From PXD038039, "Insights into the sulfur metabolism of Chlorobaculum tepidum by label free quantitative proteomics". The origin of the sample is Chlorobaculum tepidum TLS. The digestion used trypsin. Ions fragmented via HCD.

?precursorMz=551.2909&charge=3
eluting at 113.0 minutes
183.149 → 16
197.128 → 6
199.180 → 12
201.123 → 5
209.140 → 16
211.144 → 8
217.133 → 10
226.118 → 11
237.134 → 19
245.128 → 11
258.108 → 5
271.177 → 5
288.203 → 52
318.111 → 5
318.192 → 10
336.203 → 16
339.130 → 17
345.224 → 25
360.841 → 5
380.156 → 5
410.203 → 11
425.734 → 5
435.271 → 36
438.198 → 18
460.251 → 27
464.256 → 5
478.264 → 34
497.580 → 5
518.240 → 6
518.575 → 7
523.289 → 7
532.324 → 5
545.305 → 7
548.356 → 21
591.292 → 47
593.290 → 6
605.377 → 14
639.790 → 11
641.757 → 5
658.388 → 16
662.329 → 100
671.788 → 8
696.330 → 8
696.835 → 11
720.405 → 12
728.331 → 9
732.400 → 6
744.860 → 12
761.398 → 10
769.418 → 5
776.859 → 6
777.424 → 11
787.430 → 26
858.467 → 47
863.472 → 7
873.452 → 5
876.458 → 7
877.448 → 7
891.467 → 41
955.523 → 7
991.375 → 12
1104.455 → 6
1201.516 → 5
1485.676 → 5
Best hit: HVVVIGDGNVAMDVAR
ID confidence: firm, 99%
Other possibilities: nothing close
Monoisotopic mass: 1650.8512 Da; Precursor mass error: -0.2 ppm; Intensity explained: 46%; Bond coverage: 12 of 15; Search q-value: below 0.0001; Source protein: Iron-sulfur cluster-binding protein, gltD family (CT2247, Q8KAB6); Order taken from the database: H1-V2, V14-R16
What each peak is: a2 (209.14) | b2 (237.13) | internal-AMD (318.11) | b3-H2O (318.19) | b3 (336.20) | y3 (345.22) | b4 (435.27) | y4 (460.25) | b5 (548.36) | y5 (591.29) | b6 (605.38) | y6 (662.33) | b7 (720.41) | y7 (761.40) | b8 (777.42) | a9 (863.47) | b9-H2O (873.45) | b9 (891.47)